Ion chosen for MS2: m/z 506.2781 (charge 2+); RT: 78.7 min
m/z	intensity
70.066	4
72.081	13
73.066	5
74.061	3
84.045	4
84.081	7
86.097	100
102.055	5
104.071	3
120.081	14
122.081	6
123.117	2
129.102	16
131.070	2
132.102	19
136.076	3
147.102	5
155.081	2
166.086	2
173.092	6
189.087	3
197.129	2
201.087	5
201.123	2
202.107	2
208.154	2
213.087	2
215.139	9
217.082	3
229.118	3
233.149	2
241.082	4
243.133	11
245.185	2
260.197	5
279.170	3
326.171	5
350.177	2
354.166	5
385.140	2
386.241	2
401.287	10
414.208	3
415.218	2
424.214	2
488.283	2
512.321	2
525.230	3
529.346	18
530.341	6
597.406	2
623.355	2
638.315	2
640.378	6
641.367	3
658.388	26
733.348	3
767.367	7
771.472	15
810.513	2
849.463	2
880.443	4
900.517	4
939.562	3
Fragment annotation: 86.097: Imm-L/I | 658.388: y5 | 132.102: y1 | 529.346: y4 | 771.472: y6 | 243.133: int(EI) | 401.287: y3 | 215.139: int(EI-CO) | 767.367: b6 | 640.378: y5-H2O | 326.171: a3 | 354.166: b3 | 102.055: Imm-E | 900.517: y7 | 84.045: a1 | 241.082: b2 | 641.367: y5-NH3 | 414.208: int(EQR) | 512.321: y4-NH3 | 245.185: y2 | 386.241: y6^2+ | 213.087: a2
Best hit: (pyro)-QEIEQRLL
Confidence in the match: 80%
Lower-ranked matches: (pyro)-QELEQRLL - 15%
Neutral mass: 1010.542 Da

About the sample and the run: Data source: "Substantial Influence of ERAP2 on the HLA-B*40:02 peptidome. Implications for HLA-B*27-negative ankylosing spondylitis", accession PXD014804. The sample was taken from Homo sapiens. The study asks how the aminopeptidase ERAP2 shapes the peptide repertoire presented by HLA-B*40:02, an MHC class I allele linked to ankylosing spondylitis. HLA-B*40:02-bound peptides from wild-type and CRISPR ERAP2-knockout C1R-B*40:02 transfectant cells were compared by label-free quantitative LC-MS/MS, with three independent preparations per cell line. The sample: strain: HMy2.C1R transfected with HLA-B*40:02; material: B lymphoblastoid cells; extract: HLA class I-bound peptides (W6/32 immunoaffinity, acid elution). Prep note: protease digestion skipped. Instrument = Q Exactive; fragmentation = HCD.